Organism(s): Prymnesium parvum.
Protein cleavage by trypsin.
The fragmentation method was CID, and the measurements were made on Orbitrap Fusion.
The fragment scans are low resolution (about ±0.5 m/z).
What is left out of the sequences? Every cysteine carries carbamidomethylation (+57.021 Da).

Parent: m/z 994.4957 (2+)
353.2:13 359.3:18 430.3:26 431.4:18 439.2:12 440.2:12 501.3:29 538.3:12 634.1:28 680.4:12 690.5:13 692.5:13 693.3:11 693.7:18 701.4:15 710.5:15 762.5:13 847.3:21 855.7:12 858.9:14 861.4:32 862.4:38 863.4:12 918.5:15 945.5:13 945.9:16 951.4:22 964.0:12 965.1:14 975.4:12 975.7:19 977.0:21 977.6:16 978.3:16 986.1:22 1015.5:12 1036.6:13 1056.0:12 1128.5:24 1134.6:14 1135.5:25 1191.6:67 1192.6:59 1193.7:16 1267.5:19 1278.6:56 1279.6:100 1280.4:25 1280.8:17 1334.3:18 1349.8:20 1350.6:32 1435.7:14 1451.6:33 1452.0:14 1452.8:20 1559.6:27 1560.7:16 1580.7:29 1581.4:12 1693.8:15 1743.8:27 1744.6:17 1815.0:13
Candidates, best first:
  VPVLETASGCICEAAAIAR | 0.99
Modifications: only the fixed ones | Elemental formula: C83H142N24O28S2 | Monoisotopic mass: 1986.9867 Da | Matched intensity: 26% | Bonds covered: 9 of 18 | Protein: Elongation factor 1-gamma (AB1Y20_011907, A0AB34IKR5) | Protein positions: 51-69 | Protein's organism: Prymnesium parvum | Precursor neutral mass: 1986.977 Da
Identified fragments: [(359.3, "y3+"), (430.3, "y4+"), (501.3, "y5+"), (538.3, "b5+"), (692.5, "b7-H2O+"), (701.4, "y7+"), (710.5, "b7+"), (861.4, "y8+"), (1134.6, "y10+"), (1191.6, "y11+"), (1192.6, "y11+ isotope"), (1278.6, "y12+")]